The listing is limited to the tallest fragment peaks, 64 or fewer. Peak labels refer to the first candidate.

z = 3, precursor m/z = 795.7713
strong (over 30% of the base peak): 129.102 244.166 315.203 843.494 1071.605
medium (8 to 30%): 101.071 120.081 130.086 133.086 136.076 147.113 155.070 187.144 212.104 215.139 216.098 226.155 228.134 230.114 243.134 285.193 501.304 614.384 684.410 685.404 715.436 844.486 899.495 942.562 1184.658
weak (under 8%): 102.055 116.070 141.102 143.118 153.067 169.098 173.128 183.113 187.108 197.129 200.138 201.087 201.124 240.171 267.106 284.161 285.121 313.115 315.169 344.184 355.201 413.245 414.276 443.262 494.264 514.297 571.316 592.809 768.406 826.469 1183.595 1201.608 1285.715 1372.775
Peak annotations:
- y1, 147.11
- y2, 244.17
- y3, 315.20
- y4, 414.28
- y5, 501.30
- y6, 614.38
- y7, 715.44
- y8, 843.49
- y9, 942.56
- y10, 1071.61
- y13, 1372.78
- b2, 285.19
- b4, 443.26
- b5, 514.30
- b6, 571.32
- b7, 684.41
- b9, 899.50
- b12, 1201.61
- y1-NH3, 130.09
- y2-H2O, 226.16
- y8-NH3, 826.47
- y8-H2O²⁺, 413.25
- b12-H2O, 1183.60
- a1, 129.10
- int. AP-CO, 141.10
- int. AP, 169.10
- int. LS-CO, 173.13
- int. LS-H2O, 183.11
- int. SV, 187.11
- int. TL-CO, 187.14
- int. TL-H2O, 197.13
- int. VQ-CO, 200.14
- int. LS, 201.12
- int. QT-H2O, 212.10
- int. TL, 215.14
- int. SQ, 216.10
- int. VQ, 228.13
- int. QT, 230.11
- int. LE, 243.13
- int. TLE, 344.18
- Imm-Q, 101.07
- Imm-E, 102.06
Top candidate: (cam)-VKGTAGLSQNSTLEVQTLSVAPK
Match confidence: fair

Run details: organism=Homo sapiens. The study evaluates tape stripping of the stratum corneum as a non-invasive way to profile the skin proteome in actinic keratosis. Tape strips from lesional and normal skin of five patients were analysed by label-free LC-MS/MS, each in two technical replicate injections. The digestion used trypsin. Measured on Q Exactive (HCD).